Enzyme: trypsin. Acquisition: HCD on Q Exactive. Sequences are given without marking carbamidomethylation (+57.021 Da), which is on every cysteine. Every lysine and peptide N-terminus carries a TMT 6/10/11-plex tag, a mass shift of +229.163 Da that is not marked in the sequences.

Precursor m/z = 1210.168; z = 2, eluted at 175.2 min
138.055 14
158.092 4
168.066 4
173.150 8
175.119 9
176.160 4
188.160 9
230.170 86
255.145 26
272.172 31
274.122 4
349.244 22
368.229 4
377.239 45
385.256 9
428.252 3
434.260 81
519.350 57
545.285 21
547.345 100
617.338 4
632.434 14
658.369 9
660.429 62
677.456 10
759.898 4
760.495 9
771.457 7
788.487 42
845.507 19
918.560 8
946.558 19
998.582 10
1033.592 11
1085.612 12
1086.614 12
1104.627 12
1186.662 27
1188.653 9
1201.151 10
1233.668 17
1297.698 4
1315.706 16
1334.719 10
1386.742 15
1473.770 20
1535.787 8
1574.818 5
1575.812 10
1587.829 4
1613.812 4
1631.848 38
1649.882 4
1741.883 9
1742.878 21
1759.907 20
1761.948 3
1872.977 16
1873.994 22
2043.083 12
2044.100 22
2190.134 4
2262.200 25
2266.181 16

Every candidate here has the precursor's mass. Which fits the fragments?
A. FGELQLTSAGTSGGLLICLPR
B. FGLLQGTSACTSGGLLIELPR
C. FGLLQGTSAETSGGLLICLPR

C
A count of matched b and y ions gives 16 for A, 21 for B and 30 for C.

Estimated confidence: 0.99
Peak annotations: 547.35 [b3], 230.17 [whole tag], 434.26 [b2], 660.43 [b4], 519.35 [a3], 377.24 [b1], 788.49 [b5], 1631.85 [y16], 272.17 [y2], 1186.66 [y11], 255.15 [y2-NH3], 1873.99 [y18 isotope], 349.24 [a1], 2044.10 [y20 isotope], 545.29 [y4], 1742.88 [y17-NH3], 1759.91 [y17], 1473.77 [y14], 845.51 [b6], 946.56 [b7], 1233.67 [b10], 1872.98 [y18], 1315.71 [y12], 1386.74 [y13], 632.43 [a4], 1104.63 [b9], 1086.61 [b9-H2O], 1085.61 [y10], 2043.08 [y20], 1033.59 [b8], 998.58 [y9], 1201.15 [p-H2O++], 1334.72 [b11], 658.37 [y5], 175.12 [y1], 1741.88 [y17-H2O], 760.50 [a5], 385.26 [y3], 918.56 [a7], 1535.79 [b14], 771.46 [y6], 1574.82 [y15], 1297.70 [y12-H2O], 158.09 [y1-NH3], 368.23 [y3-NH3], 274.12 [int(IC)], 1761.95 [b16]